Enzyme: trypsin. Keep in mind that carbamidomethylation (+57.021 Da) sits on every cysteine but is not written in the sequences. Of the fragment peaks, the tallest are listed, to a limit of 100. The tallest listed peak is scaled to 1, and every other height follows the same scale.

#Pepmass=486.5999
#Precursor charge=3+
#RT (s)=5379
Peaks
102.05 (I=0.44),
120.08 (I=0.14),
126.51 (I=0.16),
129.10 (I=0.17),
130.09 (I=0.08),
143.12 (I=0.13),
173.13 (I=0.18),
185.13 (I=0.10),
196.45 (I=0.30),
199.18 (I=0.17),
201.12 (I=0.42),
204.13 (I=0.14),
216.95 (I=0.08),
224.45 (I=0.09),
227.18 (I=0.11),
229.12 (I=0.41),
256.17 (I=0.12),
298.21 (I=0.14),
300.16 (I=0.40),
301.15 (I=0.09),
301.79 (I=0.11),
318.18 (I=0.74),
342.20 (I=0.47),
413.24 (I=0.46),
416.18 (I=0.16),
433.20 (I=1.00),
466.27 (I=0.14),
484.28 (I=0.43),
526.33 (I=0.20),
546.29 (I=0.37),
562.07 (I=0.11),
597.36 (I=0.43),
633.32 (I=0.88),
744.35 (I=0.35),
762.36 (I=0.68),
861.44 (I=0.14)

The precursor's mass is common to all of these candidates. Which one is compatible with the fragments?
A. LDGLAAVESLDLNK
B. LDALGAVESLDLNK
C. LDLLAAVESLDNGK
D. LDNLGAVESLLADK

C - LDLLAAVESLDNGK. Totals of matched b and y ions: 1 for A, 3 for B, 11 for C and 1 for D.

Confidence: very high, 99%
Matched peaks:
immonium E: 102.05
y1-H2O: 129.10
y1-NH3: 130.09
internal LA: 185.13
internal LL-CO: 199.18
a2: 201.12
y2: 204.13
internal LL: 227.18
b2: 229.12
internal LAA: 256.17
internal LLA: 298.21
internal AVE: 300.16
y3-NH3: 301.15
y3: 318.18
b3: 342.20
internal DLLA: 413.24
y4-NH3: 416.18
y4: 433.20
b5: 526.33
y5: 546.29
b6: 597.36
y6: 633.32
y7-H2O: 744.35
y7: 762.36
y8: 861.44